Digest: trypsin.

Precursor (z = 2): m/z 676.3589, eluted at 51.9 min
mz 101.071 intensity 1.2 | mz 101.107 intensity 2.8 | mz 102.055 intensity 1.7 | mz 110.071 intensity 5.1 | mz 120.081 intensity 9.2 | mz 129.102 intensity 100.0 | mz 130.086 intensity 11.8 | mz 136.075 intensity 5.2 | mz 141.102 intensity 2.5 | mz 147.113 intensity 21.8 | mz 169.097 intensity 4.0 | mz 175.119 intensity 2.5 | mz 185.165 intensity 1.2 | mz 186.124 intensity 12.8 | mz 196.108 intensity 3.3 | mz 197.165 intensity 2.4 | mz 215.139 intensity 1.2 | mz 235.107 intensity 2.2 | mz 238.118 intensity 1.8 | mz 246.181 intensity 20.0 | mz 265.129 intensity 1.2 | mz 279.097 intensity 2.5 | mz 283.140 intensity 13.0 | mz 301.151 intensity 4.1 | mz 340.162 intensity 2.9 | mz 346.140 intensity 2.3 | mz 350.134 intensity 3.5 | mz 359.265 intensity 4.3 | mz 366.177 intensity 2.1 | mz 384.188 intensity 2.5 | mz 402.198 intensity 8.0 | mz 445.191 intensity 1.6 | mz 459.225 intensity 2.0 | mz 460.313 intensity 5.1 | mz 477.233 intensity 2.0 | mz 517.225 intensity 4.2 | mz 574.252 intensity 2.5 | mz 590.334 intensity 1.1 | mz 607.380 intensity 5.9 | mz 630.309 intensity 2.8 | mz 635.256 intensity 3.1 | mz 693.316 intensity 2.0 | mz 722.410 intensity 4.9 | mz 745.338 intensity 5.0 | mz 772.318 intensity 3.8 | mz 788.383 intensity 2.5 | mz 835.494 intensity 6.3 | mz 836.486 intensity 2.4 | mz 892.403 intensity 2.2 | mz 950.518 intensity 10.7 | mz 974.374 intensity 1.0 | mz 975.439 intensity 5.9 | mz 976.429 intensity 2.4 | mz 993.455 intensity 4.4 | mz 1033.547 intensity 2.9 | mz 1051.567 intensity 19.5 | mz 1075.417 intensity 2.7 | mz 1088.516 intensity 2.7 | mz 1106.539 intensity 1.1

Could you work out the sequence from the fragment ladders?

Precursor at m/z 676.3589 and 2+, hence neutral mass 1350.703 Da.

y ions: C-terminus first, starting mass water plus a proton (19.018):
y1 147.113: +128.095 = K
y2 246.181: +99.068 = V
y3 359.265: +113.084 = L/I
y4 460.313: +101.048 = T
y5 607.380: +147.067 = F
y6 722.410: +115.030 = D
y7 835.494: +113.084 = L/I
y8 950.518: +115.024 = D
y9 1051.567: +101.049 = T
Final y -> MH+: 300.14 = an unresolved gap

b series, N-terminal residue first, counted from a proton (1.007):
b? 301.151: +300.144 = an unresolved gap
b? 402.198: +101.047 = T
b? 517.225: +115.027 = D
b? 630.309: +113.084 = L/I
b? 745.338: +115.029 = D
b? 892.403: +147.065 = F
b? 993.455: +101.052 = T
b? 1106.539: +113.084 = L/I
Remainder from the last b ion to MH+ minus water: 227.16 = a gap that fits K + V (order open)

The steps fix (300.144 Da)TDLDFTLVK, where a mass stands for residues that they leave open. L is written for L/I.

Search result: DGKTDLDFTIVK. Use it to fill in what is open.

300.144 = DGK (calculated 300.143)
Its calculated mass is 1350.703 Da, and the precursor gives 1350.703.

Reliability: 99%
Peaks accounted for:
- 101.107: Imm-K
- 120.081: Imm-F
- 129.102: y1-H2O+
- 130.086: y1-NH3+
- 147.113: y1+
- 186.124: internal-GK
- 215.139: internal-TI
- 246.181: y2+
- 283.140: b3-H2O+
- 301.151: b3+
- 359.265: y3+
- 384.188: b4-H2O+
- 402.198: b4+
- 445.191: internal-TDLD
- 460.313: y4+
- 477.233: internal-LDFT
- 517.225: b5+
- 590.334: y10++
- 607.380: y5+
- 630.309: b6+
- 722.410: y6+
- 745.338: b7+
- 835.494: y7+
- 836.486: y7+ 13C
- 892.403: b8+
- 950.518: y8+
- 975.439: b9-H2O+
- 976.429: b9-NH3+
- 993.455: b9+
- 1033.547: y9-H2O+
- 1051.567: y9+
- 1088.516: b10-H2O+
- 1106.539: b10+